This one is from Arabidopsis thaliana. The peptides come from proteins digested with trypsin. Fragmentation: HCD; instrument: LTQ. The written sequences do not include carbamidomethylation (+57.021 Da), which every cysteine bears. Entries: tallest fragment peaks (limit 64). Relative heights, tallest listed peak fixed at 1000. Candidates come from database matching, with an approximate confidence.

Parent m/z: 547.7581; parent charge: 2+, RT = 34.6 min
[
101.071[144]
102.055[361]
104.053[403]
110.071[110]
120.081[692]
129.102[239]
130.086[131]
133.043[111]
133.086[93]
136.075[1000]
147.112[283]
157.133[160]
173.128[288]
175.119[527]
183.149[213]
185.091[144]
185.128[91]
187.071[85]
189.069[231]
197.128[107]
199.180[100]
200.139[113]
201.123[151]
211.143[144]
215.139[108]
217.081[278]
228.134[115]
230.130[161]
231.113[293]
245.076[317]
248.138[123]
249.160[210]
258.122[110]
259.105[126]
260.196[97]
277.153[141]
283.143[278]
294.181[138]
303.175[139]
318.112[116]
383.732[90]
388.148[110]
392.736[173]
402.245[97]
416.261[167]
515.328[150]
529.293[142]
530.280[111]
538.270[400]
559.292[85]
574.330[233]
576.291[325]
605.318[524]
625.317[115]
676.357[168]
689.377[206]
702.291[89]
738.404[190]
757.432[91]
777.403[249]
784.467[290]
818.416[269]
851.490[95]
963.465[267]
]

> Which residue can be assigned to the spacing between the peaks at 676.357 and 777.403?
Between the peaks lies a gap of 101.046, matching threonine (T), for which the residue mass is 101.048.

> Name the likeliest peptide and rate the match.
1. MGETAPFWR (99%)

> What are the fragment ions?
imm E (102.055), imm M (104.053), imm F (120.081), y1 (175.119), b2 (189.069), b3 (318.112), y4 (605.318), y5 (676.357), y6 (777.403), y8 (963.465)

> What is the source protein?
Acetolactate synthase small subunit 2, chloroplastic (AHASS2, Q9FFF4), residues 231 to 239 (not unique: other genes encoding it, 2).

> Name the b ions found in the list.
b2 and b3.

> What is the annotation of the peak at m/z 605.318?
Peak m/z 605.318 -> y4: the last 4 residues (PFWR), charge 1+.